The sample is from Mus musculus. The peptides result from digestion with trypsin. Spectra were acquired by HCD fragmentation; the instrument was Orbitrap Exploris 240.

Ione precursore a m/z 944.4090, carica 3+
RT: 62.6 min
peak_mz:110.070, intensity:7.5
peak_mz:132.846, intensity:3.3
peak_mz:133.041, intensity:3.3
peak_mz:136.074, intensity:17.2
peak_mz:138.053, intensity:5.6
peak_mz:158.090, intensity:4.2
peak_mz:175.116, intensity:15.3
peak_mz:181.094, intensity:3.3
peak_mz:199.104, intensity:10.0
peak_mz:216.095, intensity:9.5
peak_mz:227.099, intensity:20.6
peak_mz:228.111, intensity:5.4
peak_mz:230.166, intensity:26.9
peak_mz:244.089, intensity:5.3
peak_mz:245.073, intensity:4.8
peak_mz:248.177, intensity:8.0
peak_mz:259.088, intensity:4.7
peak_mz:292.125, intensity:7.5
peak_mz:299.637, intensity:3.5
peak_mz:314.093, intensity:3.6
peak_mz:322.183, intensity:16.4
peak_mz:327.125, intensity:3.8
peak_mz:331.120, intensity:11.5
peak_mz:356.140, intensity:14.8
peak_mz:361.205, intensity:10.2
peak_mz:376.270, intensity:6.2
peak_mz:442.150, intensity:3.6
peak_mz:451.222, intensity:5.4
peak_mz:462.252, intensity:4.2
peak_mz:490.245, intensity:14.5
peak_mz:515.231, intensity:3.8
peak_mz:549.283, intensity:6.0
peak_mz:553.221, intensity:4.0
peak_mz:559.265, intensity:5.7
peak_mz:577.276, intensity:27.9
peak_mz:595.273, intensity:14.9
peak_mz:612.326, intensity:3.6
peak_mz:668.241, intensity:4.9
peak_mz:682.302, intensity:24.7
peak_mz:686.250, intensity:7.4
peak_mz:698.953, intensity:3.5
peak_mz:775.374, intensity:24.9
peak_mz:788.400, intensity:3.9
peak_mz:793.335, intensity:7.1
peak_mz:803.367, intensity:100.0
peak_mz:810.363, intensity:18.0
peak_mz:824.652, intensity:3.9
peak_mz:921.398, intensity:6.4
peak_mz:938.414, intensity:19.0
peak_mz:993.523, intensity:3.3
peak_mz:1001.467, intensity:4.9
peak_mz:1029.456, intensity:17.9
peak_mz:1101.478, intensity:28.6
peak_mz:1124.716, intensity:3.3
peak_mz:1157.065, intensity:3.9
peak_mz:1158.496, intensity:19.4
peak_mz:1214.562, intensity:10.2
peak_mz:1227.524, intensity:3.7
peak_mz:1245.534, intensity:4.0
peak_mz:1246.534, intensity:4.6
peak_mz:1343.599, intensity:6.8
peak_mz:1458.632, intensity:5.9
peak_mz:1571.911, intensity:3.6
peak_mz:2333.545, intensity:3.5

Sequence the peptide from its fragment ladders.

The precursor at m/z 944.4090 with charge 3+ has a neutral mass of 2830.205 Da.

With water plus a proton (19.018) as the starting point, the y ladder from the C-terminus reads:
y1 175.116: +156.098 = R
y2 322.183: +147.067 = F
y3 451.222: +129.039 = E
y5 595.273: +144.051 = a gap that could be G + S
y6 682.302: +87.029 = S
y7 810.363: +128.061 = Q
y8 938.414: +128.051 = Q
y9 1101.478: +163.064 = Y
y10 1214.562: +113.084 = L/I
y11 1343.599: +129.037 = E
y12 1458.632: +115.033 = D
Last y ion to MH+: 1372.58 = a gap that this step does not resolve

Reading the b ions from the N-terminus, with a proton (1.007) as the start:
b1 361.205: +360.198 = M with the terminal +229.16
b2 490.245: +129.040 = E
b3 577.276: +87.031 = S
b5 803.367: +226.091 = a gap that could be E + P
b7 1029.456: +226.089 = a gap that could be E + P
b8 1158.496: +129.040 = E
b9 1245.534: +87.038 = S

From b 1245.534, y 1458.632 and the neutral mass: 128.05 = Q

These steps get as far as [TMT6plex]-MES(226.091 Da)(226.089 Da)ESQDELYQQS(144.051 Da)EFR, leaving the gaps open. L = Leu or Ile.

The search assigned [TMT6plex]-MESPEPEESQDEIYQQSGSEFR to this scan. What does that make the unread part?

PE accounts for the 226.091 gap (calc. 226.095).
PE accounts for the 226.089 gap (calc. 226.095).
GS accounts for the 144.051 gap (calc. 144.053).
Its calculated mass is 2830.244 Da, and the precursor gives 2830.205.

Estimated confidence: high
Ions assigned: 136.074 -> Imm-Y, 158.090 -> y(1)-NH3+, 175.116 -> y(1)+, 199.104 -> PE-CO internal, 216.095 -> SQ internal, 227.099 -> PE internal, 230.166 -> intact tag, 244.089 -> QD internal, 245.073 -> DE internal, 259.088 -> EE internal, 292.125 -> YQ internal, 322.183 -> y(2)+, 331.120 -> SQD internal, 356.140 -> EPE internal, 361.205 -> b(1)+, 451.222 -> y(3)+, 462.252 -> a(2)+, 490.245 -> b(2)+, 549.283 -> a(3)+, 559.265 -> b(3)-H2O+, 577.276 -> b(3)+, 595.273 -> y(5)+, 682.302 -> y(6)+, 686.250 -> PEESQD internal, 775.374 -> a(5)+, 793.335 -> y(7)-NH3+, 803.367 -> b(5)+, 810.363 -> y(7)+, 921.398 -> y(8)-NH3+, 938.414 -> y(8)+, 1001.467 -> a(7)+, 1029.456 -> b(7)+, 1101.478 -> y(9)+, 1158.496 -> b(8)+, 1214.562 -> y(10)+, 1227.524 -> b(9)-H2O+, 1245.534 -> b(9)+, 1246.534 -> b(9)+ isotope, 1343.599 -> y(11)+, 1458.632 -> y(12)+